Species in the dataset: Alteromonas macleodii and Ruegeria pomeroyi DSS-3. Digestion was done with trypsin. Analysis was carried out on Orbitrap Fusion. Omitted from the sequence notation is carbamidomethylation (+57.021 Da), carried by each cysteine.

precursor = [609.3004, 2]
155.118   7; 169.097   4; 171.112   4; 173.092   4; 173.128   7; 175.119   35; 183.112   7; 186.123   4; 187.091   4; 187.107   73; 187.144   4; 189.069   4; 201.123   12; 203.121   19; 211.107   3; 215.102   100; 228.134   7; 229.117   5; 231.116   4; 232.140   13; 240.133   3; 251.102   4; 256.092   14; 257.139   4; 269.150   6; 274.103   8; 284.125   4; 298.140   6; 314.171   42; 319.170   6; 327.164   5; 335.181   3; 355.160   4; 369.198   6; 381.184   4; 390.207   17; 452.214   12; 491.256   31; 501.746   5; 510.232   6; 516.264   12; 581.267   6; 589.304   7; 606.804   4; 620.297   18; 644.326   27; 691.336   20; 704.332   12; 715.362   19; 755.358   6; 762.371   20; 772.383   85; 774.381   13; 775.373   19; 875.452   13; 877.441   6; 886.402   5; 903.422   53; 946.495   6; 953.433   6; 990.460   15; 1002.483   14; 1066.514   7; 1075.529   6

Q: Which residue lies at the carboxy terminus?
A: R = arginine.

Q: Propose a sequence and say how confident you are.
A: LNSQADWVER
How sure: 95%

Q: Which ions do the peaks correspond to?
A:
175.119	y1
211.107	b2-NH3
228.134	b2
298.140	b3-NH3
452.214	y7(2+)
589.304	y4
704.332	y5
775.373	y6
886.402	y7-NH3
903.422	y7
990.460	y8
Probably co-isolated: DVVMGAGAFHGR (2+), giving b2 215.102, y2 232.140, b3 314.171, y3 369.198, y4 516.264, y6 644.326, y7 715.362, y8 772.383, y10 1002.483